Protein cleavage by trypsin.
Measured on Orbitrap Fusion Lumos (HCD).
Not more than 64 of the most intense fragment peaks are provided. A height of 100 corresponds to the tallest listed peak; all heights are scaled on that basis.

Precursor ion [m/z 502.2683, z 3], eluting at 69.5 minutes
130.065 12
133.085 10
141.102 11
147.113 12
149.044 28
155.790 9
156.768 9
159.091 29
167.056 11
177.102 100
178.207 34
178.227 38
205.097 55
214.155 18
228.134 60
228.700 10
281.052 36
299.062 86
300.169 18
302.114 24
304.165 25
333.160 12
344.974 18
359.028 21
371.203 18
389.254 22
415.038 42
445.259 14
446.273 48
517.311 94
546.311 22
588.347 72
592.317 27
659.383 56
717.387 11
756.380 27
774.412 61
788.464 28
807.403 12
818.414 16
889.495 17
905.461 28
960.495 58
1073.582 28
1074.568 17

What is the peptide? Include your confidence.
GFVQIWDAAAGK[+114.0429]K
Confidence: 95%

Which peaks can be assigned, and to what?
y1 = 147.113 | immonium W = 159.091 | a2 = 177.102 | b2 = 205.097 | VQ internal = 228.134 | IW internal = 300.169 | WD internal = 302.114 | b3 = 304.165 | AGK[+114.0429] internal = 371.203 | y2 = 389.254 | y3 = 446.273 | y4 = 517.311 | y5 = 588.347 | y10-H2O++ = 592.317 | y6 = 659.383 | y7 = 774.412 | y8 = 960.495 | y9 = 1073.582

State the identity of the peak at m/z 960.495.
The peak at m/z 960.495 is the ion y8, which here means the last 8 residues (WDAAAGKK), charge 1+.

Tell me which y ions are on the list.
y1, y2, y3, y4, y5, y6, y7, y8 and y9.

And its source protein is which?
Fizzy-related protein homolog (FZR1, Q9UM11), residues 251 to 263.

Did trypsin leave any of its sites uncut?
None.